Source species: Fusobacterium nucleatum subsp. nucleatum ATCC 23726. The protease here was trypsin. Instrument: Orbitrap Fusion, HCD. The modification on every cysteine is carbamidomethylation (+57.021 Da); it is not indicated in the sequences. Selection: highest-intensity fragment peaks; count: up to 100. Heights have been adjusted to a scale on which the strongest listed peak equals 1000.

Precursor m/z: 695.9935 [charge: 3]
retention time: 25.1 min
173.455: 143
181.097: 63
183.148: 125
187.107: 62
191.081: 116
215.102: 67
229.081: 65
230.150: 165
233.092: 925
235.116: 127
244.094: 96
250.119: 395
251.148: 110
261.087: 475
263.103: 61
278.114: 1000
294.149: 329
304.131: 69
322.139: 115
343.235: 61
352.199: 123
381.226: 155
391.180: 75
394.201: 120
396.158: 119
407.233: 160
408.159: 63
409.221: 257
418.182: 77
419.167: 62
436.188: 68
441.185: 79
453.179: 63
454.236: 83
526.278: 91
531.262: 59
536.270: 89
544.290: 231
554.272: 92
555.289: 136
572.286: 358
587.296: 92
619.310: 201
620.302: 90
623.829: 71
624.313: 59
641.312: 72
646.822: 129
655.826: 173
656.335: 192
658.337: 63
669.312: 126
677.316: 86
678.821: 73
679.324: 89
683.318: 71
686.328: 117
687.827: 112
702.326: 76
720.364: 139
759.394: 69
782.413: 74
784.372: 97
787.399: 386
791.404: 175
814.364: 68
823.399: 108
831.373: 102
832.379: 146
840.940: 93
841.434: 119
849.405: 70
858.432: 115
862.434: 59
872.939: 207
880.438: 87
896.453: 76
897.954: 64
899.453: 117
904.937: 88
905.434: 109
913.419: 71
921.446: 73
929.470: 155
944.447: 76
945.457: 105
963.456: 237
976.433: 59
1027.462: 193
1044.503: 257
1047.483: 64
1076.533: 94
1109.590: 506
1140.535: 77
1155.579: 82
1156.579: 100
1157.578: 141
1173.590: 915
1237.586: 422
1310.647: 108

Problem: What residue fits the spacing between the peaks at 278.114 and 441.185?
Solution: The two peaks differ by 163.071; this matches tyrosine (Y), residue mass 163.063.

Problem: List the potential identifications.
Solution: YNYGTIHPINETM[+15.9949]ELM[+15.9949]K (prob. 0.99)

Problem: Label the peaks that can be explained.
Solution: 230.150 [y2-CH4SO]; 250.119 [a2]; 261.087 [b2-NH3]; 278.114 [b2]; 294.149 [y2]; 304.131 [internal YGT-H2O]; 322.139 [internal YGT]; 343.235 [y3-CH4SO]; 352.199 [internal TIH]; 407.233 [y3]; 409.221 [internal GTIH]; 436.188 [internal NYGT]; 441.185 [b3]; 454.236 [internal PINE]; 536.270 [y4]; 587.296 [b10++]; 655.826 [y11-CH4SO++]; 678.821 [y11-H2O++]; 679.324 [y11-NH3++]; 683.318 [y5]; 687.827 [y11++]; 702.326 [b12++]; 720.364 [y6-CH4SO]; 784.372 [y6]; 791.404 [y14-CH4SO++]; 823.399 [y14++]; 831.373 [b7-H2O]; 832.379 [b7-NH3]; 849.405 [b7]; 872.939 [y15-CH4SO++]; 904.937 [y15++]; 905.434 [y15++ isotope]; 913.419 [y7]; 963.456 [y8-CH4SO]; 1027.462 [y8]; 1076.533 [y9-CH4SO]; 1140.535 [y9]; 1155.579 [b10-H2O]; 1156.579 [b10-H2O isotope]; 1157.578 [b10-H2O 2nd isotope]; 1173.590 [b10]; 1237.586 [y10]; 1310.647 [y11-CH4SO]

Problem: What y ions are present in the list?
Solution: y2, y3, y4, y5, y6, y7, y8, y9, y10, y11, y14 and y15.

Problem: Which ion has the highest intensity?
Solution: What appears at m/z 278.114 is b2, namely the first 2 residues (YN), charge 1+.